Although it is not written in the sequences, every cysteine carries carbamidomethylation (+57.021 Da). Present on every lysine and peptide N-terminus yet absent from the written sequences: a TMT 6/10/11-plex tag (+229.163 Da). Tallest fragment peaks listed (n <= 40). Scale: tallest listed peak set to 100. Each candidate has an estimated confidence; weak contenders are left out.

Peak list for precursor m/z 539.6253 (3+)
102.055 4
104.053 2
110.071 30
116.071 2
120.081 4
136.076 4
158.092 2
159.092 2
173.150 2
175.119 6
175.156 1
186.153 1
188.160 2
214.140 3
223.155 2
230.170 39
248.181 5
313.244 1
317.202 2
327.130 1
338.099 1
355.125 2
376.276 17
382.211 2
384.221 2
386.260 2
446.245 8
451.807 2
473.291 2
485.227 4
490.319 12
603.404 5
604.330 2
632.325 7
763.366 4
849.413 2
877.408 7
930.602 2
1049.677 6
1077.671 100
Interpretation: SEWMNHINK (99%)
PTMs: only the fixed ones
Precursor mass error: -0.4 ppm
Explained intensity: 48%
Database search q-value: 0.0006
Stretches of unproven order: none
Peak identities:
376.276,y1
490.319,y2
603.404,y3
317.202,b1
446.245,b2
632.325,b3
763.366,b4
877.408,b5
473.291,y2-NH3
604.330,a3
849.413,a5
102.055,imm. E
104.053,imm. M
110.071,imm. H
159.092,imm. W
230.170,tag ion

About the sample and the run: Material from Homo sapiens was analysed. Experimental condition: material: esophageal biopsy; multiplexed: Barrett's esophagus, paired adjacent normal and non-Barrett's control biopsies. Proteins were subjected to digestion with trypsin. Analysis was carried out on Q Exactive HF-X. Fragment m/z values are singly charged equivalents where a charge could be assigned, and as recorded otherwise.